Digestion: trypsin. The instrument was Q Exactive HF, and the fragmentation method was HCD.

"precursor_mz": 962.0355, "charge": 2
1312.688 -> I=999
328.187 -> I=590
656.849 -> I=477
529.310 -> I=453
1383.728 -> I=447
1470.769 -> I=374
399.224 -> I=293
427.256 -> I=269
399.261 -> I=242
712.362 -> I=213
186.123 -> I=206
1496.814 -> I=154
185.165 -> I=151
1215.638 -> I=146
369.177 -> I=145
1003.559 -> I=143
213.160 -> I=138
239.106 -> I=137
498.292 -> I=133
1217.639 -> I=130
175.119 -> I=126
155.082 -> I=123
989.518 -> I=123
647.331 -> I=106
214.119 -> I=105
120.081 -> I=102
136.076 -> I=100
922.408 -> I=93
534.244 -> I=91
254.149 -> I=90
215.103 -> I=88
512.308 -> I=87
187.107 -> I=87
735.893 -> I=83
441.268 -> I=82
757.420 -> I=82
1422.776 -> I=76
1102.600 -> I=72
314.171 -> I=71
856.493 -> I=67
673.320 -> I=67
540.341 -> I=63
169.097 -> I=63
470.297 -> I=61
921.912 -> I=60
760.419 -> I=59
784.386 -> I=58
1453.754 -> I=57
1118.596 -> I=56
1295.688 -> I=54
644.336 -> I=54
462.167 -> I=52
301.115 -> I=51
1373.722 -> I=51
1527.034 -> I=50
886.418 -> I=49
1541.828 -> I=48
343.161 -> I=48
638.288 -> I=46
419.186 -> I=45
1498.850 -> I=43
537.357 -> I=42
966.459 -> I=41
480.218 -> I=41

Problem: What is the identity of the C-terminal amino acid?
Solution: Arginine, i.e. R.

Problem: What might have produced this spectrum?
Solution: LVDVIAPPDFVLDSPIGR
Match confidence: 99%
Close rivals: none in contention

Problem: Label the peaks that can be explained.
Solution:
imm(F): 120.081
int(AP): 169.097
y1: 175.119
a2: 185.165
int(VD-CO): 187.107
b2: 213.160
int(VD): 215.103
int(VDV): 314.171
b3: 328.187
int(DVIA): 399.224
a4: 399.261
b4: 427.256
y5: 529.310
b5: 540.341
y6: 644.336
y12^2: 656.849
y7: 757.420
y8: 856.493
y9: 1003.559
y11: 1215.638
y12: 1312.688
y13: 1383.728
y14: 1496.814